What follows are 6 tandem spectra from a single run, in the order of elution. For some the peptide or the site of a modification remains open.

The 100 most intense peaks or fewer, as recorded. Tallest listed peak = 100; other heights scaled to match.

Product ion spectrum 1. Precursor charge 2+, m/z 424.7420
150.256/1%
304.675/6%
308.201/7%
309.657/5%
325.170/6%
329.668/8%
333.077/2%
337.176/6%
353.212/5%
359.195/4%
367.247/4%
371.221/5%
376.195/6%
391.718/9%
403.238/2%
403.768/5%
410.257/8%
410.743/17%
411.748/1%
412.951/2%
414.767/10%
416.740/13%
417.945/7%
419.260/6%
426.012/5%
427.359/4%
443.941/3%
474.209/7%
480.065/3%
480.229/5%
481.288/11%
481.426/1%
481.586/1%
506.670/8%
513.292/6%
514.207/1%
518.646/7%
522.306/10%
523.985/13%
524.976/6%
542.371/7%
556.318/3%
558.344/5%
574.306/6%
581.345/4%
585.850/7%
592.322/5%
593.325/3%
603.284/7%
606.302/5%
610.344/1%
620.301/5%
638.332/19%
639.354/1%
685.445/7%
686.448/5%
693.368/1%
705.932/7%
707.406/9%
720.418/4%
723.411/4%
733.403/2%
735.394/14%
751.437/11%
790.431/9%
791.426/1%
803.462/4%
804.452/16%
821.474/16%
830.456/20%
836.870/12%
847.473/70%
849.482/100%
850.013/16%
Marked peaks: no assignments
Top candidate: no reliable match

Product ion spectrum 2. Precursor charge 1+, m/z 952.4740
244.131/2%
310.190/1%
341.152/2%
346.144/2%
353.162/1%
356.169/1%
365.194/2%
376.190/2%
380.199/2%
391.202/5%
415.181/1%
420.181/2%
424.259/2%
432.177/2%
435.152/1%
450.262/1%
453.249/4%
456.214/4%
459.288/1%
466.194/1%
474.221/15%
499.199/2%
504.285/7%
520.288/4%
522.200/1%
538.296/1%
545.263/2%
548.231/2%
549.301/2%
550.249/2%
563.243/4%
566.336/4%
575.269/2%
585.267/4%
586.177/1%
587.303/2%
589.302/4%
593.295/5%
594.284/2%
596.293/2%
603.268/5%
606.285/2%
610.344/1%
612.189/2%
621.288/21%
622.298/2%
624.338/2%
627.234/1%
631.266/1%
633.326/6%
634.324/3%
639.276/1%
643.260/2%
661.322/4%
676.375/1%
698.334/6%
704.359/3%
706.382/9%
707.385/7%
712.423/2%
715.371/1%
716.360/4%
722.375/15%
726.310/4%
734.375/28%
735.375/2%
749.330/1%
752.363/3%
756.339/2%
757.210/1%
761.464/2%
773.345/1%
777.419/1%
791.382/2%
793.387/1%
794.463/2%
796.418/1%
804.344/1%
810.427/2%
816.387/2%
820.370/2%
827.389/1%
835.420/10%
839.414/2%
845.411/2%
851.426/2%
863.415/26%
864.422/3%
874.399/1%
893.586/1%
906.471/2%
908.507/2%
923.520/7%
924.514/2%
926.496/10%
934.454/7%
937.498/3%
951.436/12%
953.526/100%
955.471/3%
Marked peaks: y5 (594.284); y6 (722.375); y7 (851.426); b4 (474.221); b5 (621.288); b6 (734.375); b7 (863.415); y6-H2O (704.359); b4-H2O (456.214); b5-H2O (603.268); b6-H2O (716.360); b7-H2O (845.411); a5 (593.295); a6 (706.382); a7 (835.420); precursor-H2O (934.454); DFL internal (376.190); KDF internal (391.202); KDFL internal (504.285); b5+i (622.298); a6+i (707.385); b6+i (735.375); b7+i (864.422)
Top candidate: TEKDFLEA
Probability: 95%

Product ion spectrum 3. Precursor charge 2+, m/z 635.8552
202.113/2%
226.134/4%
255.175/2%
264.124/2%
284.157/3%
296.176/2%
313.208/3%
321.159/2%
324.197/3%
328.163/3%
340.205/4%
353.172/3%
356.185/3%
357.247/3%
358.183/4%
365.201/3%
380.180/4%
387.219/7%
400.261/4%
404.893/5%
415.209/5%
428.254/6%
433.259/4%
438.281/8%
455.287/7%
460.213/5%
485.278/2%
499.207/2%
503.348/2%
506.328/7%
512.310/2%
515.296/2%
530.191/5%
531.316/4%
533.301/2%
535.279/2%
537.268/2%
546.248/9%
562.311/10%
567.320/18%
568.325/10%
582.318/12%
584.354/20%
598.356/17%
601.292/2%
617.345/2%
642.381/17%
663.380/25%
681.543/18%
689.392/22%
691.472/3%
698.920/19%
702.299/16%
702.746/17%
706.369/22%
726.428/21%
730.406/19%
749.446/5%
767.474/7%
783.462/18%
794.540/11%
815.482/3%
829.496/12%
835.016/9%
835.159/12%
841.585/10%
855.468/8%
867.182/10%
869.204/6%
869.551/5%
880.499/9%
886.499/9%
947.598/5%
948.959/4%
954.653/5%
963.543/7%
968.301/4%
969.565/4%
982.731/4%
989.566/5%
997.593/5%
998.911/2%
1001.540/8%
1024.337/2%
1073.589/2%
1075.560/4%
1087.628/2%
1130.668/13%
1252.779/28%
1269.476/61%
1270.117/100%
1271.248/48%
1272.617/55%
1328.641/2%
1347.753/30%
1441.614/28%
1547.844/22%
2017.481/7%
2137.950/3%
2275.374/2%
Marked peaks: no assignments
Top candidate: unidentified

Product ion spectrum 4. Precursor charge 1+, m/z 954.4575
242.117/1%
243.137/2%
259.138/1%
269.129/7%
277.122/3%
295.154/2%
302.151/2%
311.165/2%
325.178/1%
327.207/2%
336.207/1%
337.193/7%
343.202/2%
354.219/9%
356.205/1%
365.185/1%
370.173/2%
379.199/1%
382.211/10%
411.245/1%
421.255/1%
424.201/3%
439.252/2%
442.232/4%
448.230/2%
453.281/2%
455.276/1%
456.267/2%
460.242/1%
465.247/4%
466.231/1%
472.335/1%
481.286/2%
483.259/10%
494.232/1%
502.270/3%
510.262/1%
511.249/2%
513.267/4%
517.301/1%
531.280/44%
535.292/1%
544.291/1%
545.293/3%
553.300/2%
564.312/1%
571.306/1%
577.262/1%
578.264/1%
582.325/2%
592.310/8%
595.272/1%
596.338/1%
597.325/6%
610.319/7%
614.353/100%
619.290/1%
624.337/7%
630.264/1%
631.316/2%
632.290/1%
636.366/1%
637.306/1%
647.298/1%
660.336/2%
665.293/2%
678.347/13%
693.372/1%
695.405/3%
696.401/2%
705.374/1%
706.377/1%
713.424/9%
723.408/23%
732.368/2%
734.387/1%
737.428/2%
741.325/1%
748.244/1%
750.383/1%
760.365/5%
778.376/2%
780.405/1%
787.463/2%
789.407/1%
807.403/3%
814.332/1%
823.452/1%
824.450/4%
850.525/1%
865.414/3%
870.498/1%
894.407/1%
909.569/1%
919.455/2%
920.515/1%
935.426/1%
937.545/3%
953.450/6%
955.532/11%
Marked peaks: y6 (531.280); y7 (678.347); y8 (807.403); b2 (277.122); b3 (424.201); b5 (578.264); b6 (665.293); b7 (778.376); b8 (865.414); y6-H2O (513.267); y7-H2O (660.336); y8-H2O (789.407); b6-H2O (647.298); b7-H2O (760.365); a6 (637.306); a7 (750.383); PGS internal (242.117); FPG internal (302.151); PGSLS internal (442.232)
Top candidate: FEFPGSLSA
Probability: 98%

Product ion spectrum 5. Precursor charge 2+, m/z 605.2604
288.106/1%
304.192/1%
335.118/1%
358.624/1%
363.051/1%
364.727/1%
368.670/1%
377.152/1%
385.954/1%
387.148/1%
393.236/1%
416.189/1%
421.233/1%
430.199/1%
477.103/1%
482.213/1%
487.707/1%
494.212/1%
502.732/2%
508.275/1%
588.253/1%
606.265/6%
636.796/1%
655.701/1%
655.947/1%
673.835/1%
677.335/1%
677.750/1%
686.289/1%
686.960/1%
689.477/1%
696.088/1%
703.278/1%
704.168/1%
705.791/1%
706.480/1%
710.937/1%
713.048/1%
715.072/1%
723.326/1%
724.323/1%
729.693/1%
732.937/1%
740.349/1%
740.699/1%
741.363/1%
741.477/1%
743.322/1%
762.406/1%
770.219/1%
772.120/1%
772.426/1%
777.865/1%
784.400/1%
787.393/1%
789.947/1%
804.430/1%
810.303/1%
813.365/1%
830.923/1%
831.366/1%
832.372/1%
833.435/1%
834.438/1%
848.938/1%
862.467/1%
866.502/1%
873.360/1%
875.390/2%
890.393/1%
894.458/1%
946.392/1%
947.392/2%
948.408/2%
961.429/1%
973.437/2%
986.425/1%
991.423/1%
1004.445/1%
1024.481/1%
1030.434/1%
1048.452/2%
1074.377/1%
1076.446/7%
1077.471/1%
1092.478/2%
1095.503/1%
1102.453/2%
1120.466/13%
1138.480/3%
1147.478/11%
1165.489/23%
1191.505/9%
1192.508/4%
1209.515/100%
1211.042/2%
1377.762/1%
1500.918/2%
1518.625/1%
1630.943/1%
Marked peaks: no assignments
Top candidate: unidentified

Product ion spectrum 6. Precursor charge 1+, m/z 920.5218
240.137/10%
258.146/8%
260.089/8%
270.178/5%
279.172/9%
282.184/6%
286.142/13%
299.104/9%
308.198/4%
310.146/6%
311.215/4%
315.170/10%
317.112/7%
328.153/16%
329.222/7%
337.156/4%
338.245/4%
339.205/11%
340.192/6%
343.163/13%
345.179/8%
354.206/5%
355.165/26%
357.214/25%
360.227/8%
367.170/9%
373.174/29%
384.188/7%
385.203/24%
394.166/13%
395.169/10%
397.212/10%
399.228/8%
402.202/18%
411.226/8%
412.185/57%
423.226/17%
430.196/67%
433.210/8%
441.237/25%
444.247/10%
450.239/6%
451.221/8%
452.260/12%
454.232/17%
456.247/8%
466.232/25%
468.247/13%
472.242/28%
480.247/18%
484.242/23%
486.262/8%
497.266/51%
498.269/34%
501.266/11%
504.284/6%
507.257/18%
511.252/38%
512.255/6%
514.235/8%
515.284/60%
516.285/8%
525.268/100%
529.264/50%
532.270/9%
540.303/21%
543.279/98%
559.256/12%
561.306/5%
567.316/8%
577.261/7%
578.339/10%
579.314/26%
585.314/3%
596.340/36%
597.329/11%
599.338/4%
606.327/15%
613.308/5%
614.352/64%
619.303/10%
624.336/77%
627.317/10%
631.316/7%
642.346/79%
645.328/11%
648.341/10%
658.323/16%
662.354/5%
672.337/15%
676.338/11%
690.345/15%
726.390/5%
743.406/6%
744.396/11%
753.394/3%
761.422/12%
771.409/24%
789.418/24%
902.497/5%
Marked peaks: y2 (279.172); b3 (286.142); b4 (343.163); b5 (430.196); b6 (543.279); b7 (642.346); b8 (789.418); y3-H2O (360.227); b5-H2O (412.185); b6-H2O (525.268); b7-H2O (624.336); b8-H2O (771.409); a3 (258.146); a4 (315.170); a5 (402.202); a6 (515.284); a7 (614.352); a8 (761.422); precursor-H2O (902.497); DGS internal (260.089); GSLV internal (357.214); LDGS internal (373.174); a6+i (516.285)
Top candidate: GLDGSLVFL
Probability: 95%

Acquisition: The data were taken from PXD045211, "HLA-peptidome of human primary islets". Sampled organism(s): Homo sapiens. Sample details: material: pancreatic islets; clinical group: non-diabetic donor; treatment: none (untreated); extract: HLA class I-bound peptides (W6/32 immunoprecipitation). Data were acquired on peptides that had not been treated with a protease. Data were collected on timsTOF SCP.